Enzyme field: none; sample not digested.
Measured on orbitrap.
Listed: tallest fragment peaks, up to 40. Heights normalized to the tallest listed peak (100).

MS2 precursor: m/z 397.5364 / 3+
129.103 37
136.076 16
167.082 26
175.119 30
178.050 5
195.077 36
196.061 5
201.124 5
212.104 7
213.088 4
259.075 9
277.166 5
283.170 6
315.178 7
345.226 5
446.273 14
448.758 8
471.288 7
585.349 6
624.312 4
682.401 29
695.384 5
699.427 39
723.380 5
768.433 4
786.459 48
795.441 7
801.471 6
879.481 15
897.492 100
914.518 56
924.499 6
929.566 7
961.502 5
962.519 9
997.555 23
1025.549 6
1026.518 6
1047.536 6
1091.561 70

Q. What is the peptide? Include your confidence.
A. EM[Oxidation]QSPRTAVR
Chance of being right: 99%

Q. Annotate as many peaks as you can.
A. y1 = 175.119, b2-CH4SO = 213.088, b2-H2O = 259.075, y3 = 345.226, y4 = 446.273, y8-H2O²⁺ = 448.758, y5-NH3 = 585.349, y6-NH3 = 682.401, y6 = 699.427, y7 = 786.459, y8-NH3 = 897.492, y8 = 914.518, y9-CH4SO = 997.555

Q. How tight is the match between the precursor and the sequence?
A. Calc. m/z 397.5364, error 0.0 ppm.